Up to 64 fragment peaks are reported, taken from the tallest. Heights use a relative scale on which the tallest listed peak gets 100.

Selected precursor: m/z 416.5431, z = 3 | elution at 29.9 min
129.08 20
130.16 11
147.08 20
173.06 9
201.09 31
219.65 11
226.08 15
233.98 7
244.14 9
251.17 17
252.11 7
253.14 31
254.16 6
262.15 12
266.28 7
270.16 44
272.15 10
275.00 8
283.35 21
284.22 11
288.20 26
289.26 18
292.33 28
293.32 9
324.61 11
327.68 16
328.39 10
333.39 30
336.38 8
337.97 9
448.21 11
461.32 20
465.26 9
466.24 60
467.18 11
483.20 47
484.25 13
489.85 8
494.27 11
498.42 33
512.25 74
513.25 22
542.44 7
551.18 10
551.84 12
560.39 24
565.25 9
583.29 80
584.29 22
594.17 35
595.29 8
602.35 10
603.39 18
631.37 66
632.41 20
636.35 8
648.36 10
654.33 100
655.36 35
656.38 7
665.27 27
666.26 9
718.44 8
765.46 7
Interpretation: DHNVQAADLHK
ID confidence: 0.99
Error: +1.6 ppm | Matched intensity: 57% | Bond coverage: 7 of 10 | Protein match: 2-oxoglutarate-dependent ethylene/succinate-forming enzyme (B9G79_16060, A0A1Z3NBX3) | Order not fixed by the main ion series: D1-H2, N3-V4, D8-L9
Annotated peaks: y1 147.08; y4 512.25; y5 583.29; y5²⁺ 292.33; y6 654.33; y6²⁺ 327.68; y9²⁺ 498.42; b2 253.14; b4 466.24; b5 594.17; b6 665.27; b6²⁺ 333.39; b9²⁺ 483.20; b10²⁺ 551.18; y1-H2O 129.08; y4-H2O 494.27; y7-NH3 765.46; b4-H2O 448.21; b10-H2O²⁺ 542.44; b4+i 467.18; y4+i 513.25; y5+i 584.29; b5+i 595.29; y6+i 655.36; b6+i 666.26

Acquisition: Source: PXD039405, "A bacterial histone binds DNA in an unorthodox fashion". Conditions of this sample: organism: Bdellovibrio bacteriovorus; material: cells; extract: sucrose gradient top fraction (soluble cytosolic proteins); method: LTQ Orbitrap Velos, CID, 120 min stepped gradient. Peptides were produced with trypsin as the protease. The peptide ions were fragmented by CID. Fragment m/z values are accurate only to about 0.5.